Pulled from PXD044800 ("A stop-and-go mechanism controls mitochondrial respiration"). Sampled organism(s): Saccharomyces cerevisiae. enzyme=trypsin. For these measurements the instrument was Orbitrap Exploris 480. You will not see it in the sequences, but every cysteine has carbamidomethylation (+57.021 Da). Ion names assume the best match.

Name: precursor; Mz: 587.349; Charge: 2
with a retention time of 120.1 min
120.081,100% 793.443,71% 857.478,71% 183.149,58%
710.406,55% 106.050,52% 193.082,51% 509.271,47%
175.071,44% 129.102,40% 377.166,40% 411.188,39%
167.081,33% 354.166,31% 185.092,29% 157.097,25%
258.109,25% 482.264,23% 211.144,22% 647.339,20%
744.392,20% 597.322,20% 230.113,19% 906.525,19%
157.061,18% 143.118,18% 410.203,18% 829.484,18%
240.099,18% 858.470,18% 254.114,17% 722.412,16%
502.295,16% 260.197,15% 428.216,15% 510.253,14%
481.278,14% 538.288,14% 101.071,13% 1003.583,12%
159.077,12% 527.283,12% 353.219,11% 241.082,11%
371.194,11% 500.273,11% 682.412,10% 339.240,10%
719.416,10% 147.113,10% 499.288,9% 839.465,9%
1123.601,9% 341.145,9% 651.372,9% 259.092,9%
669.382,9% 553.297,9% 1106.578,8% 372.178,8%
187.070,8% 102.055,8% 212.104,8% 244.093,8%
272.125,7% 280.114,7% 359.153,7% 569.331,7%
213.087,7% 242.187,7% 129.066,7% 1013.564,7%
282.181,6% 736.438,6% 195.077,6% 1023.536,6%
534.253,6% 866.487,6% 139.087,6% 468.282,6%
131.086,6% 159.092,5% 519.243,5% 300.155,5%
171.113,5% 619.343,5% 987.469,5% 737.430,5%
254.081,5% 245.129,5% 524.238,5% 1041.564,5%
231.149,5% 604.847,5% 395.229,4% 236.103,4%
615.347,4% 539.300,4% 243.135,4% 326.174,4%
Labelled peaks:
- 129.102: y1-H2O
- 143.118: a2
- 147.113: y1
- 171.113: b2
- 242.187: y2-H2O
- 260.197: y2
- 502.295: y9(2+)
- 538.288: y4
- 651.372: y5
- 722.412: y6
- 793.443: y7
- 906.525: y8
- 1003.583: y9
Possible sequences:
- GIPIAAIYDLK - high, 90%
Modified residues: none; Calculated mass: 1172.6805 Da; Matched intensity: 15%; Bonds covered: 8 of 10; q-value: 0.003; Source protein: Mitochondrial pyruvate carrier 1 (MPC1, P53157); Organism: Saccharomyces cerevisiae; Peptide ends: one end was not made by the enzyme; Stretches of unproven order: G1-I2, Y8-D9